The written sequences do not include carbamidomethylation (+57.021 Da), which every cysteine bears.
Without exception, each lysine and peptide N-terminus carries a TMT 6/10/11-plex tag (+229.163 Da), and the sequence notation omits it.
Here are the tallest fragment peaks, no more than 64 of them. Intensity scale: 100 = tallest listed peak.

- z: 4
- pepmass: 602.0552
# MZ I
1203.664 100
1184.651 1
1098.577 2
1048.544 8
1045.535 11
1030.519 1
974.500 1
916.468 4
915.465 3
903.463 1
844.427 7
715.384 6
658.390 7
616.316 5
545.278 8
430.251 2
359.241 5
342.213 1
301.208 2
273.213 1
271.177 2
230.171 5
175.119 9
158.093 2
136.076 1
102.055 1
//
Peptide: NEEENIYSVPHDSTQGK
Assignment confidence: toss-up
Not ruled out: EDAAVARDLDCSLEAAAELR as its M+1 isotope - long shot
The fragments do not clearly separate these candidates.
Explained peaks for the first candidate: 102.055: E immonium | 136.076: Y immonium | 230.171: whole tag | 1098.577: y8

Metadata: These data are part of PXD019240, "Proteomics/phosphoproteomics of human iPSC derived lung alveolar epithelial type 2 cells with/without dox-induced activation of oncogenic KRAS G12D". The specimen is from Homo sapiens. Sample details: strain: iPSC line with NKX2-1 GFP and SFTPC tdTomato reporters; material: iPSC-derived alveolar epithelial type 2 cells; genotype: doxycycline-inducible KRAS G12D in AAVS1; extract: whole proteome; tmt mix: doxycycline vs vehicle. Protease: trypsin. Data acquired on Q Exactive HF-X. Note that fragments of known charge are reported as if singly charged.